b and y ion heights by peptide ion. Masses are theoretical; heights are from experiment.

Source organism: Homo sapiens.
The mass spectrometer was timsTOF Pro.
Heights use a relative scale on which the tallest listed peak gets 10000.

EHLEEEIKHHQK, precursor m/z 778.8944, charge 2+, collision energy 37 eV
267.109 [7144] [b2]
275.171 [10000] [y2]
380.193 [1428] [b3]
412.230 [6855] [y3]
549.289 [5430] [y4]
638.278 [3286] [b5]
677.384 [8145] [y5]
767.321 [3428] [b6]
1177.596 [3286] [y9]
1290.680 [1857] [y10]

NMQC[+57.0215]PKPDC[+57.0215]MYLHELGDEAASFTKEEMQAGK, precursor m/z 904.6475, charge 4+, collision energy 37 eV
374.149 [2410] [b3]
511.253 [2529] [y9²⁺]
534.180 [6748] [b4]
534.270 [10000] [y5]
628.303 [2651] [y11²⁺]
631.233 [4700] [b5]
769.817 [5542] [b12²⁺]
792.356 [6865] [y7]
906.428 [6987] [y17²⁺]
920.451 [1326] [y8]
959.409 [3735] [b15²⁺]
1039.478 [2410] [y19²⁺]
1045.434 [3977] [b17²⁺]
1109.955 [1566] [b18²⁺]
1145.473 [4700] [b19²⁺]

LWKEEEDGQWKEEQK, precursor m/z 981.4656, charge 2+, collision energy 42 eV
275.171 [1897] [y2]
404.214 [6553] [y3]
428.266 [10000] [b3]
533.257 [9653] [y4]
661.352 [8965] [y5]
686.351 [9312] [b5]
815.393 [3794] [b6]
847.431 [5171] [y6]
930.420 [4312] [b7]
1032.511 [6895] [y8]
1147.538 [3794] [y9]
1405.623 [1724] [y11]
1558.717 [1724] [b12]

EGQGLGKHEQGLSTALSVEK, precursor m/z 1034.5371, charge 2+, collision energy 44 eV
276.155 [7183] [y2]
315.130 [7886] [b3]
375.224 [5493] [y3]
462.256 [3098] [y4]
485.235 [4929] [b5]
670.352 [10000] [b7]
747.425 [7744] [y7]
807.411 [4929] [b8]
936.453 [6621] [b9]
1064.512 [3381] [b10]
1321.650 [5913] [b13]
1398.722 [5635] [y13]